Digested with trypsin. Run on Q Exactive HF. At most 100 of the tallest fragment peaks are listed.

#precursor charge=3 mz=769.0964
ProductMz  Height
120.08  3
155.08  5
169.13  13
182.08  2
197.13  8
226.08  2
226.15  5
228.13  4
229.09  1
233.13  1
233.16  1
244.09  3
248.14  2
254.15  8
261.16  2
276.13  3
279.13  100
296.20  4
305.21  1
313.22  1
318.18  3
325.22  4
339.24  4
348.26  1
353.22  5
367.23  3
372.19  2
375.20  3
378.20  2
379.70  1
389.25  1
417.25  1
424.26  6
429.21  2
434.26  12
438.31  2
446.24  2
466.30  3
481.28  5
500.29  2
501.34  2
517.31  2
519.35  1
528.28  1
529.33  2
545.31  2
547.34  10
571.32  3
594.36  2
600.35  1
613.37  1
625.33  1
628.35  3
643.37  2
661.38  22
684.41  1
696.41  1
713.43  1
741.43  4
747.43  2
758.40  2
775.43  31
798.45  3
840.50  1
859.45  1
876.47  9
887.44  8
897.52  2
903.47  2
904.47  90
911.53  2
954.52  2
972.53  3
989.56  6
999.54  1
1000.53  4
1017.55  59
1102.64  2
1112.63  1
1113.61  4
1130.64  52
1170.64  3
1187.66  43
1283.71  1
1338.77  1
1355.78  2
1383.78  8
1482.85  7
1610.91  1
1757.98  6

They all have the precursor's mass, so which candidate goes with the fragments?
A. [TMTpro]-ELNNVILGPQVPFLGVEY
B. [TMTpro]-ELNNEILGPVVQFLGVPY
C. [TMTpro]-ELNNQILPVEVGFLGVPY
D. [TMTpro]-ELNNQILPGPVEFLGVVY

Answer: B
The matched b and y ions number 5 for A, 15 for B, 9 for C and 6 for D.

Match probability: 99%
Identified fragments:
mz,ion
120.08,imm(F)
155.08,internal-GP
169.13,internal-PV-CO
182.08,y1
197.13,internal-PV
226.08,internal-NE-H2O
228.13,internal-LN
229.09,internal-NN
233.16,internal-FL-CO
244.09,internal-NE
248.14,internal-QF-CO
254.15,internal-GPV
261.16,internal-FL
276.13,internal-QF
279.13,y2
296.20,internal-PVV
305.21,whole tag
318.18,internal-FLG
353.22,internal-GPVV
367.23,internal-LGPV
375.20,internal-VQF
378.20,y3
417.25,internal-FLGV
424.26,internal-PVVQ
434.26,b1
446.24,internal-QFLG
519.35,a2
529.33,b2-H2O
547.34,b2
571.32,internal-PVVQF
643.37,b3-H2O
661.38,b3
684.41,internal-PVVQFL
747.43,a4
758.40,b4-NH3
775.43,b4
876.47,a5
887.44,b5-NH3
904.47,b5
989.56,a6
999.54,b6-H2O
1000.53,b6-NH3
1017.55,b6
1102.64,a7
1112.63,b7-H2O
1113.61,b7-NH3
1130.64,b7
1170.64,b8-NH3
1187.66,b8
1355.78,a10
1383.78,b10
1482.85,b11
1610.91,b12
1757.98,b13